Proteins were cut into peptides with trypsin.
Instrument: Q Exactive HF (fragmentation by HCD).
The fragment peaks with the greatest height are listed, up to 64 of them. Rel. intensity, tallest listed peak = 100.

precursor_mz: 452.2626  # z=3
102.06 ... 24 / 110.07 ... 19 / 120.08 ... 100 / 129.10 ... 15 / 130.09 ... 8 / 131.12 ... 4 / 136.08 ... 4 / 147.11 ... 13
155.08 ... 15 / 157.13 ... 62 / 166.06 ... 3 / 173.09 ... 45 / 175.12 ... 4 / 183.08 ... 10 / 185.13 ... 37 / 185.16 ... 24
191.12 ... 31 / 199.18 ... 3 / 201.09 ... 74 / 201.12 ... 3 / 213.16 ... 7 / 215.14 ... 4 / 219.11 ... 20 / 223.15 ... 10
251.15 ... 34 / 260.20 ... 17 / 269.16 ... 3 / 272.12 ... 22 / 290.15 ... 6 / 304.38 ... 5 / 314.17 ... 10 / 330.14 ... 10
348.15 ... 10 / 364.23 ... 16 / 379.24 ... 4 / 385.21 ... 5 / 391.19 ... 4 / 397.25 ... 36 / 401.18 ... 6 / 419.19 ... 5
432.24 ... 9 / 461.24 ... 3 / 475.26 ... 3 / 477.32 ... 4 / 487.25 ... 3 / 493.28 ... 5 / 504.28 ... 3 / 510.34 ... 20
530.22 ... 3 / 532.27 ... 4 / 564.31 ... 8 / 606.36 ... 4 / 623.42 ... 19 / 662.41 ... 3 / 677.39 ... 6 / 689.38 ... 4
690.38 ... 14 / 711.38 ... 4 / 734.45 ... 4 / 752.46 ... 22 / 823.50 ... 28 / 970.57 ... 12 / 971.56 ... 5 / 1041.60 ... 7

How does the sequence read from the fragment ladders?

The neutral mass of the precursor (m/z 452.2626, 3+) is 1353.766 Da.

In the y series, reading runs from the C-terminus and begins at water plus a proton (19.018):
y1 147.11: +128.09 = K
y2 260.20: +113.09 = L/I
y3 397.25: +137.05 = H
y4 510.34: +113.09 = L/I
y5 623.42: +113.08 = L/I
y6 752.46: +129.04 = E
y7 823.50: +71.04 = A
y8 970.57: +147.07 = F
y9 1041.60: +71.03 = A
MH+ - last y ion: 313.17 = residues left unassigned

Reading the b ions from the N-terminus, with a proton (1.007) as the start:
b2 185.13: +184.12 = a gap (could be A + L/I, in either order)
b3 314.17: +129.04 = E
b4 385.21: +71.04 = A
b5 532.27: +147.06 = F

Reading, N- to C-terminus: <gap 184.12>EAFAELLHLK (unresolved stretches are given as masses). Any L could be I.

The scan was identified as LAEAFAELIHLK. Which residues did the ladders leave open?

184.12 = LA (calculated 184.121)
Peptide mass: 1353.766 Da (calculated).

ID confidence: high
Fragment ions: imm. E = 102.06, imm. H = 110.07, imm. F = 120.08, y1-H2O = 129.10, y1-NH3 = 130.09, y1 = 147.11, a2 = 157.13, internal-AE-CO = 173.09, internal-AE-H2O = 183.08, b2 = 185.13, internal-AF-CO = 191.12, internal-AE = 201.09, internal-AF = 219.11, internal-IH-CO = 223.15, internal-IH = 251.15, y2 = 260.20, internal-AEA = 272.12, internal-AFA = 290.15, b3 = 314.17, internal-EAF-H2O = 330.14, internal-EAF = 348.15, internal-LIH = 364.23, y3-H2O = 379.24, b4 = 385.21, y3 = 397.25, internal-AEAF = 419.19, internal-FAEL = 461.24, internal-LIHL = 477.32, internal-ELIH = 493.28, a5 = 504.28, y4 = 510.34, b5 = 532.27, y5 = 623.42, y6-H2O = 734.45, y6 = 752.46, y7 = 823.50, y8 = 970.57, y9 = 1041.60